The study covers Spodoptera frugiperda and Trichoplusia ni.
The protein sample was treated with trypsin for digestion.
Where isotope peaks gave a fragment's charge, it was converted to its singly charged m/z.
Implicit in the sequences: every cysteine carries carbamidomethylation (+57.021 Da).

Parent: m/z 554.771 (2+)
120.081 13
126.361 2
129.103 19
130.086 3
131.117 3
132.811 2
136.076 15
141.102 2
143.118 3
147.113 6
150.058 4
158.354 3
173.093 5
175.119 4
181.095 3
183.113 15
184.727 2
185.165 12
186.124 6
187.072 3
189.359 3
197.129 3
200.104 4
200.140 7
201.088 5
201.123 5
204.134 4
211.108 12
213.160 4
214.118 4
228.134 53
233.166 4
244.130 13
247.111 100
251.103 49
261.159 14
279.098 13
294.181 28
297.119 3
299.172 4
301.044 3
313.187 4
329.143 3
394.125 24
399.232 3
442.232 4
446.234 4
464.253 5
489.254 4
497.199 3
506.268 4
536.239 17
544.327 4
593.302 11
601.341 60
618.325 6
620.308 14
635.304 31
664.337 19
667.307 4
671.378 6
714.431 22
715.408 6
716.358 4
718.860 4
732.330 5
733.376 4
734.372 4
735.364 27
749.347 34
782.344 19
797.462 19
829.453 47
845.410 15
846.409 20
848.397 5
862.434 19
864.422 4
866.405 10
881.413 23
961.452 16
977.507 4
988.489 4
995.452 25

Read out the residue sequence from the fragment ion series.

With a charge of 2+, the precursor at m/z 554.771 amounts to 1107.527 Da as a neutral molecule.

Here is the y series, read from the C-terminus and starting from water plus a proton (19.018):
y1 150.058: +131.040 = M
y2 247.111: +97.053 = P
y? 667.307: +420.196 = a gap that this step does not resolve
y? 782.344: +115.037 = D
y? 881.413: +99.069 = V
y? 995.452: +114.039 = N
Delta (MH+ - last y): 113.08 = L/I

The b-ion series, read from the N-terminus, with a start of 1.007 (one proton):
b2 228.134: +227.127 = a gap, perhaps A + R, or L/I + N, or Q + V
b4 442.232: +214.098 = a gap, perhaps D + V
b6 733.376: +291.144 = a gap, perhaps K + Y
b7 862.434: +129.058 = E
(MH+ - H2O) less the final b ion: 228.09 = a gap, perhaps M + P, or N + N

These steps get as far as LNVD[291.144 Da]EPM, leaving the gaps open. Each L may be isoleucine.

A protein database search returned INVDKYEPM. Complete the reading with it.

291.144 Da is KY, whose residues add up to 291.158.
Whole peptide: calculated 1107.527 Da, measured 1107.527.

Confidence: 99%
Interpreted peaks: 150.058 = y1, 247.111 = y2, 667.307 = y5, 782.344 = y6, 881.413 = y7, 995.452 = y8, 228.134 = b2, 442.232 = b4, 733.376 = b6, 862.434 = b7, 211.108 = b2-NH3, 716.358 = b6-NH3, 845.410 = b7-NH3, 200.140 = a2, 329.143 = int NVD, 536.239 = int DKYE, 136.076 = Imm-Y